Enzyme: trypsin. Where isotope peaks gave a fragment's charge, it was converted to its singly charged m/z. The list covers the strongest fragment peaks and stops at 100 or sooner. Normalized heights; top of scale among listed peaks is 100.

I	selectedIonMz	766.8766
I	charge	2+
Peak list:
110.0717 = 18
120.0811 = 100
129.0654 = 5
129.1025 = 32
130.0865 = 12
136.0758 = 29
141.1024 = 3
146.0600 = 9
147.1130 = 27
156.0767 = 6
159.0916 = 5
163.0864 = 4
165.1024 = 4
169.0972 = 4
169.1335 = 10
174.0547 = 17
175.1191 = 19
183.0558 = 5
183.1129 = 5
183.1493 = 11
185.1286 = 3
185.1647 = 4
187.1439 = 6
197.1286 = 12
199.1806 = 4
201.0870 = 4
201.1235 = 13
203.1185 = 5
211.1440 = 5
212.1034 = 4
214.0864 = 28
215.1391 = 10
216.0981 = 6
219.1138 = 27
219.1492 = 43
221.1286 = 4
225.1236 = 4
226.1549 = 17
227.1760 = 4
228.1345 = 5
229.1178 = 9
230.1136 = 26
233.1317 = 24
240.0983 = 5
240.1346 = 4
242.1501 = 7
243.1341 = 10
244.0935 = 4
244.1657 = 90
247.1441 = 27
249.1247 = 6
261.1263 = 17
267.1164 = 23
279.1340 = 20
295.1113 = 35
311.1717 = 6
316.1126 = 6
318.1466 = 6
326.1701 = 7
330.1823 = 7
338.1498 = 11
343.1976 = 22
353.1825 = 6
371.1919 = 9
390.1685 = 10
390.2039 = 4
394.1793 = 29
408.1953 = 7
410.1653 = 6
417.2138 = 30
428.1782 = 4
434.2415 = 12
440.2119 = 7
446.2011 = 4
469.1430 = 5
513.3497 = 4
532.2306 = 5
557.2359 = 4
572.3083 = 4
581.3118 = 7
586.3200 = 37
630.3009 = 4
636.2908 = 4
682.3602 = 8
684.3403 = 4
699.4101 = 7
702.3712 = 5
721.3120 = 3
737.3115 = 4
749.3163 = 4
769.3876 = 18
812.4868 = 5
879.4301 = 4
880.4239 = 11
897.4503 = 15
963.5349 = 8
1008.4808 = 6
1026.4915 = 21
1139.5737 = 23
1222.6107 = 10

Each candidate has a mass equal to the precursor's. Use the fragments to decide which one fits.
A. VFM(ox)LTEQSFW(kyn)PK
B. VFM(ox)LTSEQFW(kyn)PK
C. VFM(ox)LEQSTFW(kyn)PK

VFM(ox)LEQSTFW(kyn)PK, candidate C. Match counts for b and y ions: 8 for A, 8 for B and 11 for C.

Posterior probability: 90%
Explained peaks: 147.11 [y(1)] | 244.17 [y(2)] | 434.24 [y(3)] | 581.31 [y(4)] | 682.36 [y(5)] | 769.39 [y(6)] | 897.45 [y(7)] | 1026.49 [y(8)] | 1139.57 [y(9)] | 247.14 [b(2)] | 394.18 [b(3)] | 129.10 [y(1)-H2O] | 130.09 [y(1)-NH3] | 226.15 [y(2)-H2O] | 417.21 [y(3)-NH3] | 879.43 [y(7)-H2O] | 880.42 [y(7)-NH3] | 1008.48 [y(8)-H2O] | 1222.61 [y(10)-CH4SO] | 330.18 [b(3)-CH4SO] | 572.31 [b(5)-CH4SO] | 219.15 [a(2)] | 353.18 [internal LEQ-H2O] | 371.19 [internal LEQ] | 390.17 [internal M(ox)LE] | 408.20 [internal FM(ox)L] | 120.08 [imm F] | 159.09 [imm W]